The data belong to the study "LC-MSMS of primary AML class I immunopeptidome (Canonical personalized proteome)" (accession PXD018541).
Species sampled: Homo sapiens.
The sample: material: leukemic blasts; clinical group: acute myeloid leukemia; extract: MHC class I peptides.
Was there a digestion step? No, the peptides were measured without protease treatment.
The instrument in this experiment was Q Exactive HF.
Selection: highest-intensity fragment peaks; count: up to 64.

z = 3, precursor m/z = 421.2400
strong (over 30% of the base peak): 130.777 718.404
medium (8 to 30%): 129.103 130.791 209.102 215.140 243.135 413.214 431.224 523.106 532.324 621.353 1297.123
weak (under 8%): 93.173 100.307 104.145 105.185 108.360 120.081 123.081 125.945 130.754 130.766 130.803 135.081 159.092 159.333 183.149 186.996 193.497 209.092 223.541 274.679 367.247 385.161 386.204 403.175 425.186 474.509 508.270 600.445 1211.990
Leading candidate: KTNSLPLRFW
Confidence in the match: 0.90
Close rivals: n/a
Mods: none
Error: +0.2 ppm
Intensity explained: 43%
Bonds covered: 4 of 9
Measured neutral mass: 1260.698 Da
Ions assigned:
y3+ 508.270
y4+ 621.353
y5+ 718.404
b4+ 431.224
b4-H2O+ 413.214
int(PLR) 367.247
immonium F 120.081
immonium W 159.092